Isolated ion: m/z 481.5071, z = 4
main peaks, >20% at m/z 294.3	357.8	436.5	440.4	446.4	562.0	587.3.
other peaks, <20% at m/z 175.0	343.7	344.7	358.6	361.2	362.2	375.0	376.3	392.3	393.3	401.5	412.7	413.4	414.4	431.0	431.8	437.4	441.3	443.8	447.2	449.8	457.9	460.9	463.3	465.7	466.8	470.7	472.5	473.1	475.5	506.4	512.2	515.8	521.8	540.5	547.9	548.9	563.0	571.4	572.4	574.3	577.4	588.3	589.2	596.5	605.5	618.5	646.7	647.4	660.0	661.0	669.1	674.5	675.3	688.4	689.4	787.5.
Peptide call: (+229.16)-FAEHLSAHITPEWR (99%)
Elemental formula: C86[13C]4H132N23[15N]O23
Theoretical neutral mass: 1922.0002 Da
Mass error: -0.5 ppm
Share of listed intensity explained: 60%
Measured neutral mass: 1921.999 Da
Order not fixed by the main ion series: F1-E3, S6-H8, P11-E12
Ion assignments: 446.4: b10+++, 587.3: y4, 562.0: b8++, 294.3: y4++, 357.8: b4++, 588.3: y4 13C, 412.7: b9+++, 361.2: y2, 688.4: y5, 521.8: b12+++, 669.1: b10++, 375.0: b8+++, 577.4: b3, 605.5: y10++, 344.7: y5++, 414.4: b5++, 689.4: y5 13C, 175.0: y1, 362.2: y2 13C

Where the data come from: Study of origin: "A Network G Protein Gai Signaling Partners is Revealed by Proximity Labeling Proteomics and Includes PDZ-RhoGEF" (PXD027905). Derived from Homo sapiens. Digestion of the proteins employed trypsin. Instrument = Orbitrap Fusion; fragmentation = CID. Fragment m/z values are accurate only to about 0.5.